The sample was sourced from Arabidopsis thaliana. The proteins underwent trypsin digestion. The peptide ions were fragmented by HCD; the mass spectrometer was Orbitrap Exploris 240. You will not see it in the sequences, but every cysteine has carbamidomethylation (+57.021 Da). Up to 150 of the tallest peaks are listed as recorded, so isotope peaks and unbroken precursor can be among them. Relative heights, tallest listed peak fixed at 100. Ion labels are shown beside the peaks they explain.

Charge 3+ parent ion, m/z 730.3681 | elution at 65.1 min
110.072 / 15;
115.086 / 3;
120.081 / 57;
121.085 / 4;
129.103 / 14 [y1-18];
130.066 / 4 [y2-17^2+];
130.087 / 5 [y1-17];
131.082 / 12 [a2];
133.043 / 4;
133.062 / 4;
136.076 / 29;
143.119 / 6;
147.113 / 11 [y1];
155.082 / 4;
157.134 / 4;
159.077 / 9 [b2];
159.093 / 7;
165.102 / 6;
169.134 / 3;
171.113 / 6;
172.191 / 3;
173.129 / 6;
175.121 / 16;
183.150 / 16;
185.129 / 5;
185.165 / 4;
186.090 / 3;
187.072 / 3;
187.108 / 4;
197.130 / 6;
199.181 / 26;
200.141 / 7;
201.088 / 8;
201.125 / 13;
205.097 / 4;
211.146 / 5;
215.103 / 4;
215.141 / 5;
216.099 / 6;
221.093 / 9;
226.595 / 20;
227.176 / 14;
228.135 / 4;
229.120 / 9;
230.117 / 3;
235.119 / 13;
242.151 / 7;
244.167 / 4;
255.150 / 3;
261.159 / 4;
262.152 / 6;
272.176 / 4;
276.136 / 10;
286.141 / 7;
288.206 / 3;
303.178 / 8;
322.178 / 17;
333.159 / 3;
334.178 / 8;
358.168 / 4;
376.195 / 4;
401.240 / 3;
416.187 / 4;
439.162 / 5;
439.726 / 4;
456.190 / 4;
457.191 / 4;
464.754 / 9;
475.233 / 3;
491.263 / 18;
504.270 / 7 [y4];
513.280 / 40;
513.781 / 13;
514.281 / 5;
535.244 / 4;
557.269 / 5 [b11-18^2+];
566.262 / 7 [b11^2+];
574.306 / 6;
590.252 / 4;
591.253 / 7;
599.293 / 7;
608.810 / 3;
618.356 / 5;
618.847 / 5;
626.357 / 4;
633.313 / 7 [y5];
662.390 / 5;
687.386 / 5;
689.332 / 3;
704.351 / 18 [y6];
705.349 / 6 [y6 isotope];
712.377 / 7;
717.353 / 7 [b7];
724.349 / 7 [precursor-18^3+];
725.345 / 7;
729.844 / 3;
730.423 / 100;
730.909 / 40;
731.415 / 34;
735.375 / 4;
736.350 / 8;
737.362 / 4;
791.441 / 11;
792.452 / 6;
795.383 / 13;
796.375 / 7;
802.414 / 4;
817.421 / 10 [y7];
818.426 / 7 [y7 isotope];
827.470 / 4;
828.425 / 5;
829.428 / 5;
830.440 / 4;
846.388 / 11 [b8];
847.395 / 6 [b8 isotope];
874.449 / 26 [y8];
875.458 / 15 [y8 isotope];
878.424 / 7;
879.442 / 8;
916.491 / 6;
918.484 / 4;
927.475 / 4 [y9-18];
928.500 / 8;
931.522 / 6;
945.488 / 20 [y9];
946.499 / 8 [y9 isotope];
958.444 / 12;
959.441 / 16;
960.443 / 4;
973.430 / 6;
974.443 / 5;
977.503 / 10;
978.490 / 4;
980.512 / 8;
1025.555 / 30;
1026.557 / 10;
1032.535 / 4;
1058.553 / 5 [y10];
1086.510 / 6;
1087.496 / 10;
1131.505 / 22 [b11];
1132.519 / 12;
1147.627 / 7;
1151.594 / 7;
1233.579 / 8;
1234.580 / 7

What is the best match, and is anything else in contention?
SASDKEVEIGDLAGLAEDLEK
Posterior probability: 0.99

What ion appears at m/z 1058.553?
Peak at m/z 1058.553, assigned y10: the last 10 residues (LAGLAEDLEK), charge 1+.